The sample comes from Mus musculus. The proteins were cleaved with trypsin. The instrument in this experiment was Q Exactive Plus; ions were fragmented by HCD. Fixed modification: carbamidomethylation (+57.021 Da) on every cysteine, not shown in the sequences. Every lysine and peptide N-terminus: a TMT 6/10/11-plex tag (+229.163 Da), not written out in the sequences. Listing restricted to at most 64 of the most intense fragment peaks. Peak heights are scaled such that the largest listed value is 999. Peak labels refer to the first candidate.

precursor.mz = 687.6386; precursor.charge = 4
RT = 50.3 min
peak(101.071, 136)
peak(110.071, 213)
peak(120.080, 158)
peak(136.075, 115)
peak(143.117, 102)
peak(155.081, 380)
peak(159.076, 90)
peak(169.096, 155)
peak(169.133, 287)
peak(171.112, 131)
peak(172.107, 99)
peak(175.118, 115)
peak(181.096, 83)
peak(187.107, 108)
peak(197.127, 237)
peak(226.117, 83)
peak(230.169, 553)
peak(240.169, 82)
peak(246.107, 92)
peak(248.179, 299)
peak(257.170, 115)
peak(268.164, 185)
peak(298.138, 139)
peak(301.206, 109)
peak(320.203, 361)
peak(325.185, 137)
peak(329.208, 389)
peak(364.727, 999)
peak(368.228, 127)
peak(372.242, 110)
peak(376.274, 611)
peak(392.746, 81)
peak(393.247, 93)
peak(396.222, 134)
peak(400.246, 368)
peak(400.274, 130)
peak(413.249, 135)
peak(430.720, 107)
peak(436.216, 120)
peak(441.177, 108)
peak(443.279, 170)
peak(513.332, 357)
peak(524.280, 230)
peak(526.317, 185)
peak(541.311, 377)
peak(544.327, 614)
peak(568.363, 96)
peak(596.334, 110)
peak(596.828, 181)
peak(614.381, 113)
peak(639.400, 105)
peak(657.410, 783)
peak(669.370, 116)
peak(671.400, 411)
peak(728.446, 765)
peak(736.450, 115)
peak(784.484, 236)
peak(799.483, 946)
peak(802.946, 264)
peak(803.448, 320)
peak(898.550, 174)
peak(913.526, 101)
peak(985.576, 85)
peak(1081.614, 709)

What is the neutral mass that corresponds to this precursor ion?
(m/z − 1.00728) × 4 = 2746.525 Da.

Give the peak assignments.
376.274,y1+
513.332,y2+
257.170,y2++
614.381,y3+
671.400,y4+
784.484,y5+
392.746,y5++
913.526,y6+
1081.614,y8+
541.311,y8++
669.370,y11++
802.946,y14++
301.206,b1+
372.242,b2+
443.279,b3+
544.327,b4+
657.410,b5+
728.446,b6+
799.483,b7+
898.550,b8+
985.576,b9+
596.334,y9-H2O++
596.828,y9-NH3++
526.317,b4-H2O+
639.400,b5-H2O+
143.117,int AV-CO
155.081,int PG
159.076,int GT
169.096,int PA
171.112,int AV
187.107,int VS
226.117,int QP
246.107,int SGT
268.164,int PGL
298.138,int PAE
325.185,int PGLG
396.222,int PGLGA
524.280,int PGLGAQ
101.071,Imm-Q
110.071,Imm-H
230.169,cleaved tag
803.448,y14++ isotope

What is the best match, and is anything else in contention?
* AAATLAAVSGTPGLGAQPAELGTHK: confident, 99%